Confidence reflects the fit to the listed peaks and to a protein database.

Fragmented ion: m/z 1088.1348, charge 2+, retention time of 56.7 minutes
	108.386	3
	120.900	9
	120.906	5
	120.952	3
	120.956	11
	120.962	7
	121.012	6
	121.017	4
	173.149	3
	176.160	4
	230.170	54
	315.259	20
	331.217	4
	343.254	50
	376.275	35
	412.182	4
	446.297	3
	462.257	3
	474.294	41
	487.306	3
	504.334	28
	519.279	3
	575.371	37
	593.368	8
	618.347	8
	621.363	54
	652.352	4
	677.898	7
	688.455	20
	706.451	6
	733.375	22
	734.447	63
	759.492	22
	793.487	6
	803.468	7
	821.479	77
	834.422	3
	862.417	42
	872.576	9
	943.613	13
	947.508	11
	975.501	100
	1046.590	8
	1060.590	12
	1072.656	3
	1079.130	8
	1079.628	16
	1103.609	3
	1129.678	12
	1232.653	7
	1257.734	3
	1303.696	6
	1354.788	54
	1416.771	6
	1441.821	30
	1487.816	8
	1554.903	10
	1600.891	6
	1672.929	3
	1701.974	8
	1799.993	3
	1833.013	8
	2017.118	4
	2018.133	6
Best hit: [TMT6plex]-IMFLSPQGEALALAQK[TMT6plex] - 99%
Elemental formula: C94[13C]8H169N21[15N]2O26S
Calculated mass: 2174.2539 Da
Intensity explained: 73%
Source protein: tRNA pseudouridine synthase B (truB, A0ABX6NL40)
Protein positions: 270-285
Taxon: Oceanidesulfovibrio marinus
Identified fragments:
| m/z | ion |
|---|---|
| 230.170 | tag ion |
| 315.259 | a(1) |
| 343.254 | b(1) |
| 376.275 | y(1) |
| 412.182 | int PQGE |
| 446.297 | a(2) |
| 474.294 | b(2) |
| 487.306 | y(2)-NH3 |
| 504.334 | y(2) |
| 575.371 | y(3) |
| 593.368 | a(3) |
| 621.363 | b(3) |
| 677.898 | y(11)++ |
| 688.455 | y(4) |
| 706.451 | a(4) |
| 734.447 | b(4) |
| 759.492 | y(5) |
| 793.487 | a(5) |
| 803.468 | b(5)-H2O |
| 821.479 | b(5) |
| 872.576 | y(6) |
| 943.613 | y(7) |
| 1046.590 | b(7) |
| 1072.656 | y(8) |
| 1079.130 | parent-H2O++ |
| 1079.628 | parent-NH3++ |
| 1103.609 | b(8) |
| 1129.678 | y(9) |
| 1232.653 | b(9) |
| 1257.734 | y(10) |
| 1303.696 | b(10) |
| 1354.788 | y(11) |
| 1416.771 | b(11) |
| 1441.821 | y(12) |
| 1487.816 | b(12) |
| 1554.903 | y(13) |
| 1600.891 | b(13) |
| 1701.974 | y(14) |
| 1799.993 | b(15) |
| 1833.013 | y(15) |

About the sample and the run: The sample was sourced from Oceanidesulfovibrio marinus. The sample: run type: fraction series; strain: CS1; material: cells. Cleavage enzyme: trypsin. Setup: Q Exactive Plus, HCD.